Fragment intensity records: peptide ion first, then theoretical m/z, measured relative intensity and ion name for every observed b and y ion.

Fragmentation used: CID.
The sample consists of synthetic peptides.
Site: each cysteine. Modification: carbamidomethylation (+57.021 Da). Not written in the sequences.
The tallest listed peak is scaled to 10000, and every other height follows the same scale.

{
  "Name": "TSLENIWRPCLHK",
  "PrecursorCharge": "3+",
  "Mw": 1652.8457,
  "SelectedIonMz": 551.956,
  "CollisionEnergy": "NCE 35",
  "mass_to_charge": [733.390, 498.763, 676.848, 776.906, 612.327, 654.339, 754.377, 189.087, 500.764, 284.172, 629.306, 545.257, 658.341, 431.214, 199.132, 302.171, 844.420, 555.305, 557.286, 279.147, 1000.521, 810.440, 996.520, 549.291, 1352.689],
  "RelativeIntensity": [10000, 2048, 2012, 1843, 1760, 934, 635, 620, 550, 548, 466, 446, 439, 337, 189, 160, 128, 77, 70, 57, 34, 30, 28, 20, 11],
  "label": ["y11++", "y7++", "y10++", "y12++", "y9++", "y5", "b12++", "b2", "b8++", "y2", "b10++", "b5", "b6", "b4", "y3++", "b3", "b7", "y8++", "y4", "y4++", "b8", "y6", "y7", "b9++", "y10"]
}

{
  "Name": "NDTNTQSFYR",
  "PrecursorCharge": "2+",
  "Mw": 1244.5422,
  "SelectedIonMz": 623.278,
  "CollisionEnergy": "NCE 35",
  "mass_to_charge": [572.283, 1016.480, 915.432, 801.389, 338.182, 700.341, 485.251, 230.077, 674.274, 508.743, 566.257, 546.215, 445.168, 331.125, 761.306, 908.374, 1071.438, 458.220, 401.198, 175.119, 1131.506],
  "RelativeIntensity": [10000, 6221, 6060, 5127, 4856, 4441, 3147, 2922, 2367, 2333, 2274, 2078, 1521, 1346, 1259, 1235, 1191, 435, 303, 141, 88],
  "label": ["y4", "y8", "y7", "y6", "y2", "y5", "y3", "b2", "b6", "y8++", "y9++", "b5", "b4", "b3", "b7", "b8", "b9", "y7++", "y6++", "y1", "y9"]
}

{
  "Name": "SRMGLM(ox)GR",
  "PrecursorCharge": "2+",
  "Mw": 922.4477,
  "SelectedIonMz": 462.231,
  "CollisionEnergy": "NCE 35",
  "mass_to_charge": [680.322, 749.343, 175.119, 244.140, 379.176, 549.281, 692.322, 545.286, 375.175, 375.181, 432.202, 232.140, 275.144, 492.260, 836.423, 273.147],
  "RelativeIntensity": [10000, 6128, 5879, 2812, 1969, 1482, 1376, 1353, 991, 991, 718, 662, 649, 300, 165, 130],
  "label": ["y6", "b7", "y1", "b2", "y3", "y5", "b6", "b5", "b7++", "b3", "b4", "y2", "y5++", "y4", "y7", "b5++"]
}

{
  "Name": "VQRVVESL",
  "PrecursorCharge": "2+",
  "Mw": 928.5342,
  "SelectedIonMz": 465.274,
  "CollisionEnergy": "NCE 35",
  "mass_to_charge": [711.415, 582.372, 219.134, 399.727, 447.245, 798.447, 702.414, 348.177, 483.304, 384.235, 356.211, 228.134, 546.313, 830.473, 415.740, 132.102, 291.690, 242.156],
  "RelativeIntensity": [10000, 8340, 5479, 4717, 3730, 2822, 2542, 2183, 1938, 1727, 1132, 938, 778, 351, 342, 269, 254, 39],
  "label": ["b6", "b5", "y2", "b7++", "y4", "b7", "y6", "y3", "b4", "b3", "b6++", "b2", "y5", "y7", "y7++", "y1", "b5++", "b4++"]
}

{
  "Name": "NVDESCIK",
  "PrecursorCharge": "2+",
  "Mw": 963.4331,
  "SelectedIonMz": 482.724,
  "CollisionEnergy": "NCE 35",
  "mass_to_charge": [751.329, 214.119, 636.302, 507.260, 425.702, 818.335, 458.188, 329.146, 420.228, 545.220, 147.113, 850.398, 260.197, 705.251, 254.133],
  "RelativeIntensity": [10000, 2054, 591, 430, 334, 197, 190, 180, 113, 68, 67, 65, 47, 39, 9],
  "label": ["y6", "b2", "y5", "y4", "y7++", "b7", "b4", "b3", "y3", "b5", "y1", "y7", "y2", "b6", "y4++"]
}